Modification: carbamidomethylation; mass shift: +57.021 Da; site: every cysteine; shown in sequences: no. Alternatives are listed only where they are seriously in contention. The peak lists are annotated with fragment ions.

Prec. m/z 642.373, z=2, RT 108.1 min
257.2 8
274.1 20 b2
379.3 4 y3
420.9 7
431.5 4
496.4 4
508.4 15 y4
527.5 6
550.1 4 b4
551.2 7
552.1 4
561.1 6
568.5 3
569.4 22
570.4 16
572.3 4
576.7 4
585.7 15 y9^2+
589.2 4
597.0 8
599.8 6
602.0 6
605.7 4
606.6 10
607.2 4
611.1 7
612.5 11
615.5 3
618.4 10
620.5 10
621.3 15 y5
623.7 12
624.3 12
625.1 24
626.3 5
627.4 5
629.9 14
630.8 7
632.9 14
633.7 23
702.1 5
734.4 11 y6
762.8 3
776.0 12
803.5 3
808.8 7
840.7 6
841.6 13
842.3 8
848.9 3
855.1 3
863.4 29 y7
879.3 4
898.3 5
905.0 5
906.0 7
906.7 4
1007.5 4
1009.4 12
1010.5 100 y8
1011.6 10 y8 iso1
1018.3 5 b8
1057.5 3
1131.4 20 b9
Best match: ICFELLELLK(+6) - 0.99
Explained intensity: 38%; Bond coverage: 9 of 9; Protein's organism: Mus musculus; Neutral mass: 1282.731 Da

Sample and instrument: The biological material was derived from Mus musculus. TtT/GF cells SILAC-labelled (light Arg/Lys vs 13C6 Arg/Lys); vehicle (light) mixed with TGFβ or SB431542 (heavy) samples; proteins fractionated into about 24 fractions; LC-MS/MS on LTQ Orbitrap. Experimental condition: strain: TtT/GF; material: cultured cells; silac mix: vehicle (light) and TGFβ (heavy); fraction: fraction 4. The protease here was trypsin. Measured on LTQ Orbitrap. MS2 resolution: low (0.5 m/z tolerance).